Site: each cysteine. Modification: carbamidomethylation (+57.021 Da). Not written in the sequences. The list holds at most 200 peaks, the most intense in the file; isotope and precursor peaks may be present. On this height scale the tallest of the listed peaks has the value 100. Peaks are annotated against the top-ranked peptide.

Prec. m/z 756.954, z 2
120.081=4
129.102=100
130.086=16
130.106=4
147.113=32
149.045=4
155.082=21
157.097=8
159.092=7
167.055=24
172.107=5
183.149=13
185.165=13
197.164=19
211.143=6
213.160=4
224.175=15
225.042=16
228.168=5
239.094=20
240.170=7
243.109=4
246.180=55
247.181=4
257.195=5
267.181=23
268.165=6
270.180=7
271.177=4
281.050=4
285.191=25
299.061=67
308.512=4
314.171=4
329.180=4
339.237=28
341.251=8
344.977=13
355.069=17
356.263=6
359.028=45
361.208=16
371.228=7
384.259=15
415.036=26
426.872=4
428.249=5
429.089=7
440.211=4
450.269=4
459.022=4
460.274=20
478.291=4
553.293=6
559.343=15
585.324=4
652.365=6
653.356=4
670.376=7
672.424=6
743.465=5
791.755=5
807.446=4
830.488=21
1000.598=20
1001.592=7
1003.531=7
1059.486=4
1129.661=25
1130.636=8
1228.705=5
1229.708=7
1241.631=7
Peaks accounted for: y1 147.113 | y2 246.180 | y3 361.208 | y4 460.274 | y5 559.343 | y6 672.424 | y7 743.465 | y8 830.488 | y10 1000.598 | y12 1228.705 | b1 172.107 | b2 285.191 | b3 384.259 | y1-H2O 129.102 | y1-NH3 130.086 | y2-H2O 228.168 | b2-H2O 267.181 | b2-NH3 268.165 | b5-NH3 553.293 | a2 257.195 | a3 356.263 | int(VVD) 314.171 | int(GLSA) 329.180 | int(SALV) 371.228 | y1-H2O M+1 130.106 | y2 M+1 247.181 | y10 M+1 1001.592 | y12 M+1 1229.708
Likeliest peptide: [Carbamyl]-KLVEGLSALVVDVK, probability 0.99
Explained intensity: 46%
Protein's organism: Homo sapiens
Measured neutral mass: 1511.893 Da
Residues whose order the peaks leave open: G5-L6

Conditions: Origin (species): Homo sapiens. Conditions of this sample: material: lung tissue; clinical group: lung squamous cell carcinoma tumor; method: label-free LC-MS/MS, Q Exactive, basic reversed-phase fractionation; fraction: bRPLC fraction 11. Digestion of the proteins employed trypsin. For these spectra the fragmentation method was HCD.